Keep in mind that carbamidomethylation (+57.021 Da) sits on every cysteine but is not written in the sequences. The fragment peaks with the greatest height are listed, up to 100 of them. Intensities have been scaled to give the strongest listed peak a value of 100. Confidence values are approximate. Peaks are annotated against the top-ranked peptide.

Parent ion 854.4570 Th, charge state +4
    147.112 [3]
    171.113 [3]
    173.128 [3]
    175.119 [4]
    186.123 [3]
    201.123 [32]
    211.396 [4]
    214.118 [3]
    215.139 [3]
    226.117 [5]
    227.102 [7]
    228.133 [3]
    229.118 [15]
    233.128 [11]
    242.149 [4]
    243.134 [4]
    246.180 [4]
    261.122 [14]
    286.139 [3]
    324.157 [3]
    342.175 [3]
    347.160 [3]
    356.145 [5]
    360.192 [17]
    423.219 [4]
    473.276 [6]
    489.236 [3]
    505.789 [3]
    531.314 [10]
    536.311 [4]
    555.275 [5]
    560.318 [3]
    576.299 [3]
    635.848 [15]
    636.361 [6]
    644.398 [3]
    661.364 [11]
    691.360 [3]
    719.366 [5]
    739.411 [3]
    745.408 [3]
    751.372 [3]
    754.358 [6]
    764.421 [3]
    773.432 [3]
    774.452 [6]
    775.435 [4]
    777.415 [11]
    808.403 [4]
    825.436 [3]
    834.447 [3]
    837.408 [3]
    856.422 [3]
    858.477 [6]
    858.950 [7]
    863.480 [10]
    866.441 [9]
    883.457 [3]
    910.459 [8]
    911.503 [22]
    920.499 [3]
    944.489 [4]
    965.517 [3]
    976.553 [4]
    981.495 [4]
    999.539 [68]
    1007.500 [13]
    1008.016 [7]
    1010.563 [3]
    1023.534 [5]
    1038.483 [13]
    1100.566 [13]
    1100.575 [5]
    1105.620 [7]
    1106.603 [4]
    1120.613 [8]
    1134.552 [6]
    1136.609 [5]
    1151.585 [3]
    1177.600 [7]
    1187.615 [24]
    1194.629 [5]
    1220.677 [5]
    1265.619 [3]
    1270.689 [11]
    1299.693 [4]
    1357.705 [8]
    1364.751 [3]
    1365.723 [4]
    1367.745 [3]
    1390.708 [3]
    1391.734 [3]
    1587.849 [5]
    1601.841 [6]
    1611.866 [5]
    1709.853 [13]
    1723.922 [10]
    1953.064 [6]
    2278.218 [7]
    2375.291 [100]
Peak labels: a2+ 201.123 | b2+ 229.118 | y2+ 246.180 | internal STP 286.139 | internal PEE 356.145 | internal PYV 360.192 | internal PYVI 473.276 | b4+ 489.236 | y5+ 531.314 | internal PTLNE 555.275 | y6+ 644.398 | b6+ 751.372 | y7+ 773.432 | y9+ 999.539 | y10+ 1100.575 | y11+ 1187.615 | y13+ 1357.705
Plausible peptides:
* DIYPYVIQELRPTLNELGISTPEELGLDKV (high)
Elemental formula: C155H248N36O50 | Precursor mass error: +0.6 ppm | Intensity explained: 27% | Bonds covered: 11 of 29 | Observed mass: 3413.799 Da | Order taken from the database: D1-I2, Y3-P4, Y5-V6, I7-L17, G18-I19, P22-E23, G26-D28, K29-V30

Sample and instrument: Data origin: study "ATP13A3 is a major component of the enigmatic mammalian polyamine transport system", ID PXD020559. The sample originates from Cricetulus griseus. The study asks why mutant Chinese hamster ovary cells (CHO-MG) take up less polyamine and resist the polyamine synthesis inhibitor MGBG. Label-free membrane proteomics compared four biological replicates each of wild-type CHO and CHO-MG cells, alongside genome sequencing and knockdown or complementation of ATP13A3. Recorded for this sample: strain: CHO cells; material: cells; extract: membrane fraction. The proteins had been digested by trypsin. Measured on Q Exactive HF. The software merged each recognised isotope cluster into one peak at charge 1.